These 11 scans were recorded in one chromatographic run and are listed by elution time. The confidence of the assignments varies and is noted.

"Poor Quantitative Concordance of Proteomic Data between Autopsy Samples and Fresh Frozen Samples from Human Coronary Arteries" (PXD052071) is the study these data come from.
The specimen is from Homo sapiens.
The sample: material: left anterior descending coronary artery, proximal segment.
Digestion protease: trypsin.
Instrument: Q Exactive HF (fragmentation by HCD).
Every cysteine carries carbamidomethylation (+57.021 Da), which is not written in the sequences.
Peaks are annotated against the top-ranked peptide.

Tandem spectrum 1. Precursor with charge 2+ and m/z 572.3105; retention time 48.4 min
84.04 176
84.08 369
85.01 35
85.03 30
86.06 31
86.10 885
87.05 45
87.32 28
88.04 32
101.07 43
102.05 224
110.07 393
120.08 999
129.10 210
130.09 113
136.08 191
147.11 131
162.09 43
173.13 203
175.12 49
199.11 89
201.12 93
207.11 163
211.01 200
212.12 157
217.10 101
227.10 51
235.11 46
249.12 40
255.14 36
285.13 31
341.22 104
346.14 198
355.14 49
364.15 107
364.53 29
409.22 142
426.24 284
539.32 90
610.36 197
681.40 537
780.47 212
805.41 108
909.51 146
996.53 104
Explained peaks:
175.12 → y1
426.24 → y4
539.32 → y5
610.36 → y6
681.40 → y7
780.47 → y8
909.51 → y9
996.53 → y10
235.11 → b2
364.15 → b3
255.14 → y2-NH3
409.22 → y4-NH3
217.10 → b2-H2O
346.14 → b3-H2O
207.11 → a2
84.04 → Imm-E-H2O
86.10 → Imm-L/I
102.05 → Imm-E
120.08 → Imm-F
Proposed sequence: FSEVAALPGPR (0.99)
Calculated mass: 1142.6084 Da
Intensity explained: 62%
Bond coverage: 8 of 10
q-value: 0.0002
Taxon: Homo sapiens

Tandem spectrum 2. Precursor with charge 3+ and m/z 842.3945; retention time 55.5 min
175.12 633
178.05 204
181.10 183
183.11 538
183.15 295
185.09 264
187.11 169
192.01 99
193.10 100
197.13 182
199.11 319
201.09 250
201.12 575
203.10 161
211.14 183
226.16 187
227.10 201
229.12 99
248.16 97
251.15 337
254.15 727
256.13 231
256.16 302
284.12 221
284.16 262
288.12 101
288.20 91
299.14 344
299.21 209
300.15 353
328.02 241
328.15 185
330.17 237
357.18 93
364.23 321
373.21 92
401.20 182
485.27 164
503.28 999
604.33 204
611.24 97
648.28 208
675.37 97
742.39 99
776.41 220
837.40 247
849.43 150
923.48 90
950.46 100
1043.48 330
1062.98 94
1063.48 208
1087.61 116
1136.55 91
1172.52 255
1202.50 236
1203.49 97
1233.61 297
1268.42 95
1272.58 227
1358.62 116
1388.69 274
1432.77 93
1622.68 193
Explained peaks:
248.16 → y2
503.28 → y5
604.33 → y6
675.37 → y7
776.41 → y8
923.48 → y9
1062.98 → y19²⁺
201.12 → b2
401.20 → b4
1358.62 → b12
485.27 → y5-H2O
183.11 → b2-H2O
254.15 → b3-H2O
373.21 → a4
256.13 → int(TPG)
288.12 → int(SAE)
328.15 → int(EPT)
330.17 → int(TEV)
357.18 → int(TPGT)
1063.48 → y19²⁺+i
Proposed sequence: LSAEPTEVRDMEEDFTATPGTTK (0.90)
Calculated mass: 2524.1639 Da
Intensity explained: 36%
Bond coverage: 9 of 22
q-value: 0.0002
Taxon: Homo sapiens

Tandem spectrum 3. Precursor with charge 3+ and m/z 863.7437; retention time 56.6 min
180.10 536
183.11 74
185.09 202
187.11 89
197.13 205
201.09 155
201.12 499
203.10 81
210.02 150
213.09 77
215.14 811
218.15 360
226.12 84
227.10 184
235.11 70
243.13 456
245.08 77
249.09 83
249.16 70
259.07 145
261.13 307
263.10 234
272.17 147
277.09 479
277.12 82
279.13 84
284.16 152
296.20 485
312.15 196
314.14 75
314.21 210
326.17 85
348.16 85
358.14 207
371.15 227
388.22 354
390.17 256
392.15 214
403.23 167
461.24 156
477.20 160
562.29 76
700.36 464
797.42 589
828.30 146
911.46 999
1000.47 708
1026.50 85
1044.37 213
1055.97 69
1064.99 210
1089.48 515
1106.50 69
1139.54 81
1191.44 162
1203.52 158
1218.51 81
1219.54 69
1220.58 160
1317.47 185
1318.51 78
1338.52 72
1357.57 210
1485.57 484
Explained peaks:
403.23 → y3
700.36 → y6
797.42 → y7
911.46 → y8
1026.50 → y9
1000.47 → y17²⁺
1064.99 → y18²⁺
201.12 → b2
314.21 → b3
461.24 → b4
183.11 → b2-H2O
296.20 → b3-H2O
314.14 → int(PES)
348.16 → int(SLM(ox))
390.17 → int(LM(ox)E)
477.20 → int(SLM(ox)E)
Proposed sequence: LSLM(ox)EPESEFRDIDNPPAEVER (0.90)
Calculated mass: 2588.2064 Da
Intensity explained: 36%
Bond coverage: 9 of 21
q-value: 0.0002
Taxon: Homo sapiens

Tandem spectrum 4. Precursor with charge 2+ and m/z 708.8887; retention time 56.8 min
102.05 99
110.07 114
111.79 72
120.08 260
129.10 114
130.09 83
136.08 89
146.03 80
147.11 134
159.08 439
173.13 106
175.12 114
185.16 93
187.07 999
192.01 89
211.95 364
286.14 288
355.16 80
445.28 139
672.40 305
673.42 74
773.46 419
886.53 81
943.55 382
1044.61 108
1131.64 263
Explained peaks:
147.11 → y1
445.28 → y4
672.40 → y7
773.46 → y8
886.53 → y9
943.55 → y10
1044.61 → y11
1131.64 → y12
187.07 → b2
286.14 → b3
129.10 → y1-H2O
130.09 → y1-NH3
355.16 → b4-H2O
159.08 → a2
Proposed sequence: DAVSTGLTGAVNLAK (0.99)
Calculated mass: 1415.7620 Da
Intensity explained: 71%
Bond coverage: 9 of 14
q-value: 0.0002
Taxon: Homo sapiens

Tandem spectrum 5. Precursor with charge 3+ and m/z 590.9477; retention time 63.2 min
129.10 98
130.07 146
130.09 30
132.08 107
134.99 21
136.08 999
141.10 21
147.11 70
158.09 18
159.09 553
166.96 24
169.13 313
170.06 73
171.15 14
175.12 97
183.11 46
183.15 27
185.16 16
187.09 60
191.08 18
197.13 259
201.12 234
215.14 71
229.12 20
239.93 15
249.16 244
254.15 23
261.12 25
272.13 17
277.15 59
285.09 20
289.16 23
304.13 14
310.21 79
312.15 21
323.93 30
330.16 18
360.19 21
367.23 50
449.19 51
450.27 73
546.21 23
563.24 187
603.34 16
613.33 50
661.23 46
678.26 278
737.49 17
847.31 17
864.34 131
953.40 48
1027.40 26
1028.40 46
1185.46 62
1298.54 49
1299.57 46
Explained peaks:
175.12 → y1
289.16 → y2
449.19 → y3
563.24 → y4
678.26 → y5
864.34 → y6
1027.40 → y7
1185.46 → y9
1298.54 → y10
277.15 → b2
158.09 → y1-NH3
272.13 → y2-NH3
546.21 → y4-NH3
661.23 → y5-NH3
847.31 → y6-NH3
249.16 → a2
169.13 → int(PV-CO)
197.13 → int(PV)
261.12 → int(YP)
310.21 → int(PVL)
360.19 → int(YPV)
367.23 → int(PVLG)
136.08 → Imm-Y
159.09 → Imm-W
Proposed sequence: IYPVLGTYWDNCNR (0.99)
Calculated mass: 1769.8195 Da
Intensity explained: 70%
Bond coverage: 10 of 13
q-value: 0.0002
Taxon: Homo sapiens

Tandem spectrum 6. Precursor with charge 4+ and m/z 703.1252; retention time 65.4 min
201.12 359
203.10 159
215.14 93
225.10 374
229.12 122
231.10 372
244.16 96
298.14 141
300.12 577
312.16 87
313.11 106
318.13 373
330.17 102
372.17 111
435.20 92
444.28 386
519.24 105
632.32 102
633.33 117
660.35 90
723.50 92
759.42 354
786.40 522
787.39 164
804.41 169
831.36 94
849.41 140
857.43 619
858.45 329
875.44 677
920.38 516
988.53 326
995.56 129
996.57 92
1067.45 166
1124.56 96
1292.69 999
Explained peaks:
444.28 → y4
660.35 → y6
759.42 → y7
995.56 → y9
1292.69 → y12
225.10 → b2
372.17 → b3
519.24 → b4
632.32 → b5
804.41 → b7
875.44 → b8
988.53 → b9
786.40 → b7-H2O
857.43 → b8-H2O
201.12 → int(VT)
203.10 → int(TE-CO)
231.10 → int(TE)
298.14 → int(PAE)
300.12 → int(DSP)
312.16 → int(VTE-H2O)
318.13 → int(TES)
330.17 → int(VTE)
435.20 → int(PAEH)
Proposed sequence: SHFFLATALVTESIPAEHVVTDSPIK (0.90)
Calculated mass: 2808.4698 Da
Intensity explained: 76%
Bond coverage: 12 of 25
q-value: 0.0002
Taxon: Homo sapiens

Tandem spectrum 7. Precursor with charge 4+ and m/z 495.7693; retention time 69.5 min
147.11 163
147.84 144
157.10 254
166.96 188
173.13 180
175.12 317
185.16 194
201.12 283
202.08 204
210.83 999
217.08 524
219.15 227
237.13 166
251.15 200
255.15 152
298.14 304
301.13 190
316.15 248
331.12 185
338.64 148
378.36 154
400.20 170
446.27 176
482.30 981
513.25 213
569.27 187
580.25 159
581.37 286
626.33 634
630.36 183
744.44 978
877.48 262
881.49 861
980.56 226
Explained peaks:
175.12 → y1
482.30 → y4
581.37 → y5
744.44 → y6
881.49 → y7
980.56 → y8
157.10 → b2
255.15 → y2-NH3
569.27 → b6-NH3
331.12 → int(TDN)
400.20 → int(VHY)
Proposed sequence: GVTDNVVDTVVHYVPLPR (0.90)
Calculated mass: 1979.0476 Da
Intensity explained: 43%
Bond coverage: 7 of 17
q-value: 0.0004
Taxon: Homo sapiens

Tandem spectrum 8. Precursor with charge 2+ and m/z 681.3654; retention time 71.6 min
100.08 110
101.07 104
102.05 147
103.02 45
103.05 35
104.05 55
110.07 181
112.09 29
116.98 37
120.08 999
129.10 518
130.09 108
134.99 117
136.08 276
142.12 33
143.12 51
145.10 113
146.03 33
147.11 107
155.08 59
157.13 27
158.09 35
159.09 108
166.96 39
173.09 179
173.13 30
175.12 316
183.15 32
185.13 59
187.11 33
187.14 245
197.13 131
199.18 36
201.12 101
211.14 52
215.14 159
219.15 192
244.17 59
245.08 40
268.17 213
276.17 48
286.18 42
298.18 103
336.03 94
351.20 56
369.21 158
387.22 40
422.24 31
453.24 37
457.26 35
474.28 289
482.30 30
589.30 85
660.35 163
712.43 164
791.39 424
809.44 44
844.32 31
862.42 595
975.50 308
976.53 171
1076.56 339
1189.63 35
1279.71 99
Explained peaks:
175.12 → y1
474.28 → y3
589.30 → y4
660.35 → y5
791.39 → y6
862.42 → y7
975.50 → y8
1076.56 → y9
1189.63 → y10
173.09 → b2
286.18 → b3
387.22 → b4
158.09 → y1-NH3
457.26 → y3-NH3
155.08 → b2-H2O
268.17 → b3-H2O
369.21 → b4-H2O
482.30 → b5-H2O
145.10 → a2
157.13 → int(LA-CO)
185.13 → int(LA)
187.14 → int(TL-CO)
197.13 → int(TL-H2O)
215.14 → int(TL)
104.05 → Imm-M
112.09 → Imm-R-NH3
159.09 → Imm-W
Proposed sequence: ATLTLAMADWLR (0.99)
Calculated mass: 1360.7173 Da
Intensity explained: 49%
Bond coverage: 9 of 11
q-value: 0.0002
Taxon: Homo sapiens

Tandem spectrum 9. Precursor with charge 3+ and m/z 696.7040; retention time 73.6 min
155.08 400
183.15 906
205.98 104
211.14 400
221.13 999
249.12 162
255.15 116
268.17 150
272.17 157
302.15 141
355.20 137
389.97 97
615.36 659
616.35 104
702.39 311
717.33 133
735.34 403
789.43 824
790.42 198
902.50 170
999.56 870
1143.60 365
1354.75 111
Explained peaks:
272.17 → y2
615.36 → y5
702.39 → y6
789.43 → y7
902.50 → y8
999.56 → y9
1143.60 → y11
249.12 → b2
735.34 → b8
255.15 → y2-NH3
717.33 → b8-H2O
221.13 → a2
155.08 → int(PG)
183.15 → int(PL-CO)
211.14 → int(PL)
268.17 → int(PLG)
302.15 → int(PGF)
355.20 → int(PLGS)
Proposed sequence: TFGGAPGFPLGSPLSSPVFPR (0.90)
Calculated mass: 2087.0840 Da
Intensity explained: 92%
Bond coverage: 9 of 20
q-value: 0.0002
Taxon: Homo sapiens

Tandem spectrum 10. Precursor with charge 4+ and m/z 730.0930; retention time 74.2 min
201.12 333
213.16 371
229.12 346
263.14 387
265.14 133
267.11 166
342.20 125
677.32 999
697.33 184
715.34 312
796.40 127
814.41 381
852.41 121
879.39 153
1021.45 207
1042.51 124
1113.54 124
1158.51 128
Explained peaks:
677.32 → y7
879.39 → y9
1021.45 → y11
1158.51 → y12
267.11 → b2
715.34 → b6
814.41 → b7
1042.51 → b9
697.33 → b6-H2O
796.40 → b7-H2O
201.12 → int(LS)
213.16 → int(VL)
229.12 → int(LD)
Proposed sequence: HEFLTSVLDALSTDMVHAASDPSSSSGR (0.90)
Calculated mass: 2916.3560 Da
Intensity explained: 81%
Bond coverage: 8 of 27
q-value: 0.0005
Taxon: Homo sapiens

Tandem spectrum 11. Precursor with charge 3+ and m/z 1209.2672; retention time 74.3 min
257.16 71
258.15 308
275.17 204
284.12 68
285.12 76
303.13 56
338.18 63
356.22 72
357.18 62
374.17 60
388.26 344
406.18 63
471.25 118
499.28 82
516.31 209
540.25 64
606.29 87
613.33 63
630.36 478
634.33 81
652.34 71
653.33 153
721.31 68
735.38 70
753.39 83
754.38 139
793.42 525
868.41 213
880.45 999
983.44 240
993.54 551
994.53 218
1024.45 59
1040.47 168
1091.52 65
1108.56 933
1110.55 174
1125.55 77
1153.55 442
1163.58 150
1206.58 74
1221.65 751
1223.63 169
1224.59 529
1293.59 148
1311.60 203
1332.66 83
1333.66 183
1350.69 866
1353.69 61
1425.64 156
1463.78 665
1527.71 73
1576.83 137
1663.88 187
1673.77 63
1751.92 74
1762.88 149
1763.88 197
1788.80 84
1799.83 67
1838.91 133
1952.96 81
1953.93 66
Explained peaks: none
Proposed sequence: no peptide assigned